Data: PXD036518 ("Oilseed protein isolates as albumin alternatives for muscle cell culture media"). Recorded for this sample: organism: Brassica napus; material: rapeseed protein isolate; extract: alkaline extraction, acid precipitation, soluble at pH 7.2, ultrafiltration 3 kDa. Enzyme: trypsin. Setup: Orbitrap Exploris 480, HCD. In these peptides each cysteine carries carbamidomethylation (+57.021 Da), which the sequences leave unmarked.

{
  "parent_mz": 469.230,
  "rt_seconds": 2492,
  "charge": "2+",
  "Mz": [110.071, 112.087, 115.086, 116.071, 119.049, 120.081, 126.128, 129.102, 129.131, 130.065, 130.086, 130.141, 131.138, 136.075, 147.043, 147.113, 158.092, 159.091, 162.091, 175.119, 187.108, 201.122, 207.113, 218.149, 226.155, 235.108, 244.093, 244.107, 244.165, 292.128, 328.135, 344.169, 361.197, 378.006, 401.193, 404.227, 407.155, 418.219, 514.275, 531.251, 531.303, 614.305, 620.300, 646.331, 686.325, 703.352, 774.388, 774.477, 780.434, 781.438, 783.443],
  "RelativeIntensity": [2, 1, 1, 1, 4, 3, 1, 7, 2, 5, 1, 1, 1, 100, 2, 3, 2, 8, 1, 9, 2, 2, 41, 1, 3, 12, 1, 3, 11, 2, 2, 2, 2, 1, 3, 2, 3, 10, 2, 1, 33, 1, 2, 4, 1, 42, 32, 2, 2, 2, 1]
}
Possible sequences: {"YAGDIGWR": "near certain"}
PTMs: none | Chemical formula: C43H60N12O12 | Calculated mass: 936.4454 Da | Share of listed intensity explained: 82% | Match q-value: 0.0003 | Residues whose order the peaks leave open: none
Fragment assignments:
175.119 → y1
361.197 → y2
418.219 → y3
531.303 → y4
646.331 → y5
703.352 → y6
774.388 → y7
235.108 → b2
292.128 → b3
407.155 → b4
158.092 → y1-17
344.169 → y2-17
401.193 → y3-17
514.275 → y4-17
686.325 → y6-17
207.113 → a2
244.093 → internal AGD
244.107 → internal GW
112.087 → imm R-17
136.075 → imm Y
159.091 → imm W